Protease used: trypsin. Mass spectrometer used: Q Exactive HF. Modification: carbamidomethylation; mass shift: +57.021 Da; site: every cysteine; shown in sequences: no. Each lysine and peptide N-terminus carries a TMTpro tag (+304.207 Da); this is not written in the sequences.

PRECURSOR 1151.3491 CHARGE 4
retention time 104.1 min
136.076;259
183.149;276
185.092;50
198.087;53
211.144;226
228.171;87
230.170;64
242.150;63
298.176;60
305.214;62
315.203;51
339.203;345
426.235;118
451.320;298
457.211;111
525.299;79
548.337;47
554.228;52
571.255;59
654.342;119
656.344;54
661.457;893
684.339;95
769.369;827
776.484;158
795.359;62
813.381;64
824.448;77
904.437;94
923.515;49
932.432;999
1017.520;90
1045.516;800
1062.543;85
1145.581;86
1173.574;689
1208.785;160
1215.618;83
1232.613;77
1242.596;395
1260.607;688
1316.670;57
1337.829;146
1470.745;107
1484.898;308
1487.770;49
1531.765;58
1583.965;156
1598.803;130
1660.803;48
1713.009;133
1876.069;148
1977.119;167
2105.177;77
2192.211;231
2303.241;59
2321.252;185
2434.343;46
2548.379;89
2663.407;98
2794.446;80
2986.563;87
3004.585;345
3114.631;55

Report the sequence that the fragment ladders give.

Precursor neutral mass is 4601.367 Da (m/z 1151.3491, charge state 4+).

y ions: C-terminus first, starting mass water plus a proton (19.018):
y1 451.320: +432.302 = K(+304.21)
y3 661.457: +210.137 = a gap that fits L/I + P (order open)
y4 776.484: +115.027 = D
y5 1208.785: +432.301 = K(+304.21)
y6 1337.829: +129.044 = E
y7 1484.898: +147.069 = F
y8 1583.965: +99.067 = V
y9 1713.009: +129.044 = E
y10 1876.069: +163.060 = Y
y11 1977.119: +101.050 = T
y12 2105.177: +128.058 = Q
y13 2192.211: +87.034 = S
y14 2321.252: +129.041 = E
y15 2434.343: +113.091 = L/I
y16 2548.379: +114.036 = N
y17 2663.407: +115.028 = D
y18 2794.446: +131.039 = M
y20 3004.585: +210.139 = a gap that fits L/I + P (order open)
Interval from the last y ion to the full peptide (MH+): 1597.79 = residues not identified by this step

From a start of one proton (1.007), the b ions read from the N-terminal end:
b2 525.299: +524.292 = a gap that fits G + Y, after taking off the terminal +304.21 (order open)
b3 654.342: +129.043 = E
b4 769.369: +115.027 = D
b5 932.432: +163.063 = Y
b6 1045.516: +113.084 = L/I
b7 1173.574: +128.058 = Q
b8 1260.607: +87.033 = S
b10 1470.745: +210.138 = a gap that fits L/I + P (order open)
b11 1598.803: +128.058 = Q

Combined: [gap 524.292]EDYLQS[gap 210.138]Q[gap 210.139]MDNLESQTYEVFEKD[gap 210.137]K. These steps give only the mass of each gap. Leu and Ile weigh the same, so both are written L.

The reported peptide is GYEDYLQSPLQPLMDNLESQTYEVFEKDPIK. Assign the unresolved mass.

524.292 = [TMTpro]-GY (calculated 524.292)
210.138 = PL (calculated 210.137)
210.139 = PL (calculated 210.137)
210.137 = PI (calculated 210.137)
Peptide mass: 4601.371 Da (calculated).

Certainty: 0.99
Peak annotations: imm. Y 136.076; internal-PL-CO 183.149; internal-SP 185.092; internal-PL 211.144; internal-LQ 242.150; internal-SPL 298.176; cleaved tag 305.214; internal-PLQ 339.203; internal-LQSP 426.235; y1 451.320; internal-PLMD 457.211; b2 525.299; internal-KD 548.337; internal-PLMDN 571.255; b3 654.342; y3 661.457; internal-PLMDNL 684.339; b4 769.369; y4 776.484; internal-FEKD 824.448; a5 904.437; b5 932.432; a6 1017.520; b6 1045.516; a7 1145.581; b7 1173.574; y5 1208.785; a8 1232.613; b8-H2O 1242.596; b8 1260.607; y6 1337.829; b10 1470.745; y7 1484.898; y8 1583.965; b11 1598.803; y9 1713.009; y10 1876.069; y11 1977.119; y12 2105.177; y13 2192.211; y14-H2O 2303.241; y14 2321.252; y15 2434.343; y16 2548.379; y17 2663.407; y18 2794.446; y20-H2O 2986.563; y20 3004.585; y21-H2O 3114.631